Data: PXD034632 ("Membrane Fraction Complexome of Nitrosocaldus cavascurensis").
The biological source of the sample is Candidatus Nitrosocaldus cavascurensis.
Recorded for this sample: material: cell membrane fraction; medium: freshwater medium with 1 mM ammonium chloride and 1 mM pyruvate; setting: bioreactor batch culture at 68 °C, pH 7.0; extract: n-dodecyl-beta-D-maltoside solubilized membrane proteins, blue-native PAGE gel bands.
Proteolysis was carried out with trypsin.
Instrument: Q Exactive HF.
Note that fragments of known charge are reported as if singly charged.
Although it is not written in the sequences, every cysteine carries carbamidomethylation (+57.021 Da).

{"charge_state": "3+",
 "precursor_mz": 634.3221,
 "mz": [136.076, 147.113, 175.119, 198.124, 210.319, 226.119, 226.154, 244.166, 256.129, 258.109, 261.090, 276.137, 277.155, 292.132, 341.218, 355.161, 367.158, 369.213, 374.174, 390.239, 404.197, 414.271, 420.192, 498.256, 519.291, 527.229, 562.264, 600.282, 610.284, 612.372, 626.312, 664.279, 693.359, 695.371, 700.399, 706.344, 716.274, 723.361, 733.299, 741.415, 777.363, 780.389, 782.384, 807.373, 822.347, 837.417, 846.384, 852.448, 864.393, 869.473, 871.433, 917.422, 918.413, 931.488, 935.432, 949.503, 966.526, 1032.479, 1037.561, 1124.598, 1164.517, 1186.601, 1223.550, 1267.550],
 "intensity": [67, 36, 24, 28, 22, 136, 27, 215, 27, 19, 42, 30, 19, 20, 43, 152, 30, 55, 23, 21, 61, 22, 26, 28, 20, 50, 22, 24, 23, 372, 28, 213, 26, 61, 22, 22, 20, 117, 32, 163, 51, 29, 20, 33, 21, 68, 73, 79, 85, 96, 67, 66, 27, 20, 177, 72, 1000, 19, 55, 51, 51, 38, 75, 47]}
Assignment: M[+31.9898]KQPM[+15.9949]ISAPQEPTGLPK
Probability: 80%
Alternatives: M[+31.9898]KQP[+15.9949]MISAPQEPTGLPK, 10%
The peaks do not settle the modification site.
Measured neutral mass: 1899.944 Da
Peak assignments, assuming the first: 147.113: y1 | 198.124: QP-CO internal | 226.119: QP internal | 226.154: y2-H2O | 244.166: y2 | 256.129: SAP internal | 258.109: QE internal | 292.132: b2 | 355.161: PQE internal | 369.213: ISAP internal | 414.271: y4 | 420.192: b3 | 600.282: b5-CH4SO | 610.284: PQEPTG internal | 612.372: y6 | 664.279: b5 | 741.415: y7 | 777.363: b6 | 846.384: b7-H2O | 852.448: y8-NH3 | 864.393: b7 | 869.473: y8 | 871.433: b8-CH4SO | 917.422: b8-H2O | 918.413: b8-NH3 | 935.432: b8 | 949.503: y9-NH3 | 966.526: y9 | 1032.479: b9 | 1037.561: y10 | 1124.598: y11